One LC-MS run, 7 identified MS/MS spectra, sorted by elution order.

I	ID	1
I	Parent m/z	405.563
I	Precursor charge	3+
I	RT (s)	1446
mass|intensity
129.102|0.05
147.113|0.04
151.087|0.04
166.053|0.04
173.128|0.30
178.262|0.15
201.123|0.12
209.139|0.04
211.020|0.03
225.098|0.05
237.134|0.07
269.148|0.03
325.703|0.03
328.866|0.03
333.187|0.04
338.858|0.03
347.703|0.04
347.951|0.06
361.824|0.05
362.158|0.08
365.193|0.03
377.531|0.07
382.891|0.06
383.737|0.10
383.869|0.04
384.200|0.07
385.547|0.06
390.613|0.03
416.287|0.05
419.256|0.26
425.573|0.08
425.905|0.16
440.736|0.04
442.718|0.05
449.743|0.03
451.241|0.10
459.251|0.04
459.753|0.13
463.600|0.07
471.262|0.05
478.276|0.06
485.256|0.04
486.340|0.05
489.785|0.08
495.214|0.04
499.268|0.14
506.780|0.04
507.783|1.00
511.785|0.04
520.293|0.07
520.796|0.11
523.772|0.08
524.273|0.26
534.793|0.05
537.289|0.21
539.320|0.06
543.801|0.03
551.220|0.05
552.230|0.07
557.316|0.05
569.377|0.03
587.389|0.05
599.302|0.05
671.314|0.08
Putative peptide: TVINHIPHQR, 90%
From protein: Germinal center-associated signaling and motility-like protein (GCSAML, Q5JQS6)
Location: 70-79
Order not fixed by the main ion series: N4-I6, P7-R10
What each peak is: 173.13 a2, 201.12 b2, 269.15 y4++, 338.86 y8+++, 365.19 INH internal, 451.24 y7++, 478.28 INHI internal, 499.27 y8-NH3++, 507.78 y8++, 511.79 b9-H2O++, 537.29 y4, 557.32 y9++

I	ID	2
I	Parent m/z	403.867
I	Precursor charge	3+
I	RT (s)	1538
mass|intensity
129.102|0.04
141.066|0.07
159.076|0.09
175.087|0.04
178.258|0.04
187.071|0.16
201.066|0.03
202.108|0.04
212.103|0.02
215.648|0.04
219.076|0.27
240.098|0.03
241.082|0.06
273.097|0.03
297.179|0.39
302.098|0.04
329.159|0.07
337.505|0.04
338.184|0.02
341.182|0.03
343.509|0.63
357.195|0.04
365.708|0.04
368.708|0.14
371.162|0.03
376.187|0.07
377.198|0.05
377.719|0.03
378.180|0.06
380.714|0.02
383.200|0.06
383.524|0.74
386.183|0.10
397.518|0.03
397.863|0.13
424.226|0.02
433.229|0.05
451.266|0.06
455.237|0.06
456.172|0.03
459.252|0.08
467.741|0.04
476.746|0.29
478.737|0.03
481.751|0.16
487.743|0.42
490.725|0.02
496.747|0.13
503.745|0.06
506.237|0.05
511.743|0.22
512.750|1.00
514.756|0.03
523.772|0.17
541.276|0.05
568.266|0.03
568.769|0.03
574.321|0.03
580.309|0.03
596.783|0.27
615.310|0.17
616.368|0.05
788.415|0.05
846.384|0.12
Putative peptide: QESERELRY, 90%
From protein: Phospholipid-transporting ATPase VA (ATP10A, O60312)
Location: 685-693
Order not fixed by the main ion series: Q1-E2
What each peak is: 240.10 b2-H2O, 241.08 b2-NH3, 338.18 y2, 368.71 y5++, 371.16 b6-H2O++, 397.86 precursor-H2O+++, 424.23 y6-H2O++, 433.23 y6++, 451.27 y3, 456.17 b4-H2O, 467.74 y7-H2O++, 476.75 y7++, 514.76 b8++, 580.31 y4

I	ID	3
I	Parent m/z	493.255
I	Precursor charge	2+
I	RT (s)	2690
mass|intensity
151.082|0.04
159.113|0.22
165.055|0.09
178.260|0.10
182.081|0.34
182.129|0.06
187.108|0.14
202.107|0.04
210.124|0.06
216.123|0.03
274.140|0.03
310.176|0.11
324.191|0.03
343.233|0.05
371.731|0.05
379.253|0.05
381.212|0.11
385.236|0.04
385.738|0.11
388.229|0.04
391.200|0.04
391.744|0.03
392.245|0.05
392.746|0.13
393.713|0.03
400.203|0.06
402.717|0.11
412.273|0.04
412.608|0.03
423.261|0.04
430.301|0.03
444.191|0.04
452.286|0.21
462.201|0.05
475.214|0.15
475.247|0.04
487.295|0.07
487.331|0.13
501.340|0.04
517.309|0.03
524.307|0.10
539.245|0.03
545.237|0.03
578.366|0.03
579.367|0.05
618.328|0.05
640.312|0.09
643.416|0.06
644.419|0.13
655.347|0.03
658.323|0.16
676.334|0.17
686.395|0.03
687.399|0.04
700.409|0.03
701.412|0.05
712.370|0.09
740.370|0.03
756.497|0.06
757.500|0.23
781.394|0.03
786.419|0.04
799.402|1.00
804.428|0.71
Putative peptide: SVSGMTLKY, 99%
From protein: Zinc finger MYM-type protein 4 (ZMYM4, Q5VZL5)
Location: 1199-1207
Order not fixed by the main ion series: S1-V2
What each peak is: 159.11 a2, 182.08 y1, 187.11 b2, 274.14 b3, 310.18 y2, 343.23 TLK internal, 391.20 y7-H2O++, 393.71 b8-H2O++, 400.20 y7++, 402.72 b8++, 423.26 y3, 444.19 b5-H2O, 462.20 b5, 524.31 y4, 545.24 b6-H2O, 655.35 y5, 658.32 b7-H2O, 676.33 b7, 712.37 y6, 781.39 y7-H2O, 786.42 b8-H2O, 799.40 y7, 804.43 b8

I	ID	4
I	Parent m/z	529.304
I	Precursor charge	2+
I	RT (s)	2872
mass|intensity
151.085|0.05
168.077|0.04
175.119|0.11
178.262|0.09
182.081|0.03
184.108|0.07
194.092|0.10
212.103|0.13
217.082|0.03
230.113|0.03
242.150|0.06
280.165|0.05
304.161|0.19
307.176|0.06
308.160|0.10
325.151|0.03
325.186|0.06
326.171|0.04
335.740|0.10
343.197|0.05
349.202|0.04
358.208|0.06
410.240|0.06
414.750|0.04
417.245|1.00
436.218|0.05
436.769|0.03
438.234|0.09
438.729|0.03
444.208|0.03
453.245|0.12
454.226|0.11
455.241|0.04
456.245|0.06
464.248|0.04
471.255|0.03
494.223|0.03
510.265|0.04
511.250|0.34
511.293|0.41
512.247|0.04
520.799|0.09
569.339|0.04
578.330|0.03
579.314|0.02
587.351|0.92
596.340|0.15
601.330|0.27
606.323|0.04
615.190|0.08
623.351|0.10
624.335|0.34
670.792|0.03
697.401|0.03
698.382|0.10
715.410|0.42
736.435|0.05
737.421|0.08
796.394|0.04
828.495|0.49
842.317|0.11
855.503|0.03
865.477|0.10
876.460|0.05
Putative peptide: QTIQGILER, 99%
From protein: Nucleoprotein TPR (TPR, P12270)
Location: 820-828
Order not fixed by the main ion series: Q1-T2, G5-I6
What each peak is: 175.12 y1, 212.10 b2-H2O, 230.11 b2, 242.15 IQ internal, 304.16 y2, 325.19 b3-H2O, 326.17 b3-NH3, 343.20 b3, 349.20 y6-H2O++, 358.21 y6++, 414.75 y7++, 417.25 y3, 453.25 b4-H2O, 454.23 b4-NH3, 471.26 b4, 510.27 b5-H2O, 511.25 b5-NH3, 569.34 y5-H2O, 587.35 y5, 623.35 b6-H2O, 624.34 b6-NH3, 697.40 y6-H2O, 698.38 y6-NH3, 715.41 y6, 736.44 b7-H2O, 737.42 b7-NH3, 828.50 y7, 865.48 b8-H2O

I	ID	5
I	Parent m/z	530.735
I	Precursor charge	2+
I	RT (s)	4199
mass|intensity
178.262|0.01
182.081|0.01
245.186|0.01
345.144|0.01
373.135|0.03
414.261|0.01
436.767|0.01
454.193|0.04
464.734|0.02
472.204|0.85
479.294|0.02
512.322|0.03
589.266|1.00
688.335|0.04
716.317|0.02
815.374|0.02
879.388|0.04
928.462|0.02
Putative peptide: GEADVPFYY, 99%
From protein: ATP-dependent zinc metalloprotease YME1L1 (YME1L1, Q96TA2)
Location: 394-402
Order not fixed by the main ion series: G1-D4, P6-F7
What each peak is: 182.08 y1, 345.14 y2, 373.14 b4, 454.19 b5-H2O, 472.20 b5, 589.27 y4, 688.34 y5, 879.39 b8

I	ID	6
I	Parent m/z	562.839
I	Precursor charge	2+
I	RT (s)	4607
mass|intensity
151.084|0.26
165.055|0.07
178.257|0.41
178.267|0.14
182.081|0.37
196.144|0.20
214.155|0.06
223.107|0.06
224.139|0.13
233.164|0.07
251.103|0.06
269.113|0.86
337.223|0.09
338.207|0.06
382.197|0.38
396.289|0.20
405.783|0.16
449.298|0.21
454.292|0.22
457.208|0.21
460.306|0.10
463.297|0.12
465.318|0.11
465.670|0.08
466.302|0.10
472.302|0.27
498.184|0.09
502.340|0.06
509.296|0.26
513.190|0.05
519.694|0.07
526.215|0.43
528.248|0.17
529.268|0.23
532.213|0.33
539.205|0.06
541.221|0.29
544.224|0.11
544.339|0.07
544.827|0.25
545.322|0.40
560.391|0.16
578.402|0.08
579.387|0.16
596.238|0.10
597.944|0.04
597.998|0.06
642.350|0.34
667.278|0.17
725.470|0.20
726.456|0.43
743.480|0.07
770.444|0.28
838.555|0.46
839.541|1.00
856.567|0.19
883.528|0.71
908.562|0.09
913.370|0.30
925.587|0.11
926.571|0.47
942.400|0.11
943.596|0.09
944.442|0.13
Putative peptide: QILKLFLSY, 99%
From protein: Prenylcysteine oxidase 1 (PCYOX1, Q9UHG3)
Location: 417-425
Order not fixed by the main ion series: Q1-I2
What each peak is: 182.08 y1, 214.16 a2, 224.14 b2-H2O, 233.16 b4-H2O++, 251.10 y2-H2O, 269.11 y2, 337.22 b3-H2O, 338.21 b3-NH3, 382.20 y3, 463.30 b8-H2O++, 465.32 b4-H2O, 466.30 b4-NH3, 472.30 b8++, 502.34 LKLF internal, 529.27 y4, 578.40 b5-H2O, 579.39 b5-NH3, 642.35 y5, 725.47 b6-H2O, 726.46 b6-NH3, 743.48 b6, 770.44 y6, 838.56 b7-H2O, 839.54 b7-NH3, 856.57 b7, 883.53 y7, 925.59 b8-H2O, 926.57 b8-NH3, 943.60 b8

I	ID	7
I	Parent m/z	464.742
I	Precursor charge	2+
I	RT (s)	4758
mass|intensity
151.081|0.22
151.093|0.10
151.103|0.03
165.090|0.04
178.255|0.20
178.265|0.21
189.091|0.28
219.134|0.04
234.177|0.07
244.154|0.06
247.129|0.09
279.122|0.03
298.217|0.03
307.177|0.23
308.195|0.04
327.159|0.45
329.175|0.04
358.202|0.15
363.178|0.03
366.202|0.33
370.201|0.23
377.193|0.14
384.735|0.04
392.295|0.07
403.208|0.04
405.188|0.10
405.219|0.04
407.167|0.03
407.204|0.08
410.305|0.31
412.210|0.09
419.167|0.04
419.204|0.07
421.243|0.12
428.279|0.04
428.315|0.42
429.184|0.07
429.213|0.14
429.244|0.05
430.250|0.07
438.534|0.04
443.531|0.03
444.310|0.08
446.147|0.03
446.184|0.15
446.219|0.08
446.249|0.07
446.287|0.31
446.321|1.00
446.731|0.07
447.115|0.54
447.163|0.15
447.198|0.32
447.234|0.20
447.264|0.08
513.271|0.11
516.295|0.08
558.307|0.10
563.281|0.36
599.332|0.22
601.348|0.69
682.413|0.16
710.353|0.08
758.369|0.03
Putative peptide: AVSSAFFSL, 90%
From protein: Myb-binding protein 1A (MYBBP1A, Q9BQG0)
Location: 512-520
Order not fixed by the main ion series: A1-V2, S3-A5, S8-L9
What each peak is: 219.13 y2, 366.20 y3, 513.27 y4, 563.28 b6, 710.35 b7, 758.37 y7

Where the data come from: The biological source of the sample is Homo sapiens. Sample details: material: brain tumor tissue; clinical group: medulloblastoma; extract: HLA class I immunoprecipitation (W6/32). Measurement was carried out with no protease digestion. Instrument: Orbitrap Fusion Lumos (fragmentation by CID).